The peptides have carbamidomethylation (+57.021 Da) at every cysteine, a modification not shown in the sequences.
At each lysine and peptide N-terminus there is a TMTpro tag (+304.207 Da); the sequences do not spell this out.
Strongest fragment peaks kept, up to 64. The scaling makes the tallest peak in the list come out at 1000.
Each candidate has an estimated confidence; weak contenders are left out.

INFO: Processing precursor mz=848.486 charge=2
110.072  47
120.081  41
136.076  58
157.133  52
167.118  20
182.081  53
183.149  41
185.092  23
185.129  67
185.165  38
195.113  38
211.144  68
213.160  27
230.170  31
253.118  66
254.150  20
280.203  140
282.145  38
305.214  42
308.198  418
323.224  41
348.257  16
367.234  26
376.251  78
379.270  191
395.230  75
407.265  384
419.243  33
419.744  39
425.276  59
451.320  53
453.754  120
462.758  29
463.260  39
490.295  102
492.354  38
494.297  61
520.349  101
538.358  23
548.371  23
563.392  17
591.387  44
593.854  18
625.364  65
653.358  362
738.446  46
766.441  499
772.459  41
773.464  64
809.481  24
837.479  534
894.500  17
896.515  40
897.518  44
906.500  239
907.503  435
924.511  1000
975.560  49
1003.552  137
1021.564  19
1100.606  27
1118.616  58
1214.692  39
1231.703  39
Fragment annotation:
imm(Y) 136.076
int. LA-CO 157.133
int. PP-CO 167.118
y1 182.081
int. PL-CO 183.149
int. SP 185.092
int. LA 185.129
int. LV-CO 185.165
int. PP 195.113
int. PL 211.144
int. LV 213.160
y2 253.118
int. SPP 282.145
cleaved tag 305.214
int. PPL 308.198
a1 348.257
b1 376.251
int. SPPL 395.230
int. PPLV 407.265
b2 490.295
int. PPLVI 520.349
int. PPLVIA 591.387
a3 625.364
b3 653.358
a4 738.446
b4 766.441
y7 772.459
a5 809.481
b5 837.479
a6 896.515
a6 isotope 897.518
b6-H2O 906.500
b6 924.511
b7-H2O 1003.552
b7 1021.564
b8-H2O 1100.606
b8 1118.616
b9 1231.703
Top candidate: ANYLASPPLVIAY
Certainty: very high, 99%
PTMs: only the fixed ones
Chemical formula: C75[13C]7H127N15[15N]2O21
Theoretical neutral mass: 1694.9568 Da
Share of listed intensity explained: 75%
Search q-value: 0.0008
Protein: Cytoplasmic aconitate hydratase (LOC103055484, A0A9F5J0C0)
Protein's organism: Python bivittatus
Peptide ends: one end was not made by the enzyme

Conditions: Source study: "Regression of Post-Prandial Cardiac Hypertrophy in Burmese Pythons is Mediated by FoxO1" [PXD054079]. In terms of species, the sample is from Python bivittatus. Conditions of this sample: material: heart ventricle tissue; mixed: pooled feeding timepoints (TMT multiplex). The proteins had been digested by trypsin. The experiment used Q Exactive HF-X as its mass spectrometer. Fragments with a clear isotope pattern were recalculated as singly charged ions.